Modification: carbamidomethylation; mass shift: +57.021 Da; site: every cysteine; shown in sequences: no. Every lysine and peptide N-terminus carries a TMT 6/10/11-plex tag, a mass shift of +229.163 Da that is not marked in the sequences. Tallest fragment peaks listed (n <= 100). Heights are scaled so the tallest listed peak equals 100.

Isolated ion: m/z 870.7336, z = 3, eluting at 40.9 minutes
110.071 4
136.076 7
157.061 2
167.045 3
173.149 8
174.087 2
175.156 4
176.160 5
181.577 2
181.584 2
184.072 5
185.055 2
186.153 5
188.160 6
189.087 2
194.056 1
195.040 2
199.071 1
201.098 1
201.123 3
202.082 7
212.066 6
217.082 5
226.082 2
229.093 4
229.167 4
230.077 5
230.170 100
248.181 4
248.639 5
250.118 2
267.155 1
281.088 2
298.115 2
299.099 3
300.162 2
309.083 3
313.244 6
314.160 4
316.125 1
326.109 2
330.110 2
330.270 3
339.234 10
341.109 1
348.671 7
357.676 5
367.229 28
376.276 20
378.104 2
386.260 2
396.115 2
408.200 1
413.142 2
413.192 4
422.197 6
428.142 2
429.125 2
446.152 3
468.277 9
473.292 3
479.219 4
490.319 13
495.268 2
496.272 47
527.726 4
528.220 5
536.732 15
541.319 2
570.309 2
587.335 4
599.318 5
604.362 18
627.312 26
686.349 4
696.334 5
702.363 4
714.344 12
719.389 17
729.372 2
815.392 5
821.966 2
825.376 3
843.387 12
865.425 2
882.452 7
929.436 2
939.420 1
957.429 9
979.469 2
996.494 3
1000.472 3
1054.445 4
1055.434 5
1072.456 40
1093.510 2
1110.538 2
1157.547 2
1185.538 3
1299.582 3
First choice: HEMSENDINSNNNYDNNK - confident
Modifications: only the fixed ones
Formula: C100[13C]8H166N30[15N]2O41S
Monoisotopic mass: 2609.1818 Da
Mass error: -1.1 ppm
Share of listed intensity explained: 83%
Bonds covered: 16 of 17
Organism: Plasmodium falciparum
Neutral mass: 2609.179 Da
Peak annotations: 376.276 y1, 490.319 y2, 604.362 y3, 719.389 y4, 882.452 y5, 996.494 y6, 1110.538 y7, 367.229 b1, 496.272 b2, 248.639 b2(2+), 627.312 b3, 314.160 b3(2+), 714.344 b4, 357.676 b4(2+), 843.387 b5, 422.197 b5(2+), 957.429 b6, 479.219 b6(2+), 1072.456 b7, 536.732 b7(2+), 1185.538 b8, 1299.582 b9, 473.292 y2-NH3, 587.335 y3-NH3, 702.363 y4-NH3, 865.425 y5-NH3, 979.469 y6-NH3, 1093.510 y7-NH3, 696.334 b4-H2O, 348.671 b4-H2O(2+), 825.376 b5-H2O, 413.192 b5-H2O(2+), 939.420 b6-H2O, 1054.445 b7-H2O, 1055.434 b7-NH3, 527.726 b7-H2O(2+), 528.220 b7-NH3(2+), 339.234 a1, 468.277 a2, 599.318 a3, 686.349 a4, 815.392 a5, 929.436 a6, 1157.547 a8, 174.087 int. NS-CO, 184.072 int. NS-H2O, 189.087 int. SE-CO, 199.071 int. SE-H2O, 201.098 int. NN-CO, 202.082 int. NS, 217.082 int. SE, 229.093 int. NN, 230.077 int. ND, 298.115 int. NSN-H2O, 316.125 int. NSN, 446.152 int. SEND, 110.071 immonium H, 136.076 immonium Y, 230.170 tag ion

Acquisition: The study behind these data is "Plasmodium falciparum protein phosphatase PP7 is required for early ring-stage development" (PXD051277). The material is from Plasmodium falciparum 3D7. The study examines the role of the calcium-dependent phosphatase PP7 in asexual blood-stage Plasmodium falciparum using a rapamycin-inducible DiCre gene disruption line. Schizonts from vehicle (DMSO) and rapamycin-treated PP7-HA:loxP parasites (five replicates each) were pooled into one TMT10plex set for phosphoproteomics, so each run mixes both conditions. Recorded for this sample: strain: 3D7 DiCre PP7-HA:loxP; material: schizonts (saponin-lysed parasite pellet); medium: RPMI 1640 with Albumax II in human erythrocytes; extract: SMOAC phosphopeptide enrichment, basic reversed-phase fractionation; tmt channels: vehicle (DMSO) vs rapamycin-induced PP7 disruption, 5 each; fraction: fraction 4. Protease used: trypsin. MS instrument: Orbitrap Eclipse | fragmentation: HCD.